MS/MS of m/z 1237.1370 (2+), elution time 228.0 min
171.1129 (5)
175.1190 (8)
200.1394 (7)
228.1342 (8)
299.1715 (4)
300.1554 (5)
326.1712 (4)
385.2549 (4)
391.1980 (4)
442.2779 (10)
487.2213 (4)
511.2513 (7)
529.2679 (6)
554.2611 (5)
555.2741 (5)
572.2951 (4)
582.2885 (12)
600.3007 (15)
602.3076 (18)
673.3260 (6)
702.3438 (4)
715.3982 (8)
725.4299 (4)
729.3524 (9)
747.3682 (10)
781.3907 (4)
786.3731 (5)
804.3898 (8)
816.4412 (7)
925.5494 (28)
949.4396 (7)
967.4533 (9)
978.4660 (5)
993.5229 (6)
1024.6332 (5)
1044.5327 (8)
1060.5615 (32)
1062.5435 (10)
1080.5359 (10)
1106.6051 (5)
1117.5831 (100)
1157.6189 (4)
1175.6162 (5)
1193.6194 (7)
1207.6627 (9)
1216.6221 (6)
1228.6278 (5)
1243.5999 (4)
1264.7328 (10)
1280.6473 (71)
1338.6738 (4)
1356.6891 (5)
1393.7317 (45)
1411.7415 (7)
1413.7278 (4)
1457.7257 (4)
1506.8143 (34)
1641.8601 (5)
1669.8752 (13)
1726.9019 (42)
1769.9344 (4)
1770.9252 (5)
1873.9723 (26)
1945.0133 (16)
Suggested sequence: GLETGAAFGYLLYGPFTIC(+57.02)GPLR (confidence 99%)
Modified residues: carbamidomethylation on C19; Calculated monoisotopic mass: 2472.2512 Da; Matched intensity: 75%; Bond coverage: 17 of 22; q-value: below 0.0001; Order not fixed by the main ion series: G1-L2, T4-A6, P15-F16, P21-L22
Annotation: 171.11 = b2, 175.12 = y1, 300.16 = b3, 385.25 = y3, 442.28 = y4, 511.25 = b6-H2O, 529.27 = b6, 582.29 = b7-H2O, 600.30 = b7, 602.31 = y5, 715.40 = y6, 729.35 = b8-H2O, 747.37 = b8, 786.37 = b9-H2O, 804.39 = b9, 816.44 = y7, 949.44 = b10-H2O, 967.45 = b10, 1060.56 = y9, 1080.54 = b11, 1117.58 = y10, 1175.62 = b12-H2O, 1193.62 = b12, 1228.63 = p-NH3++, 1280.65 = y11, 1338.67 = b13-H2O, 1356.69 = b13, 1393.73 = y12, 1506.81 = y13, 1669.88 = y14, 1726.90 = y15, 1873.97 = y16, 1945.01 = y17

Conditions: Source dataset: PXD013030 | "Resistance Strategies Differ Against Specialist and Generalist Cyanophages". Conditions of this sample: organism: Synechococcus; treatment: cyanophage infection. The sample was digested using trypsin. Instrument = Q Exactive; fragmentation = HCD.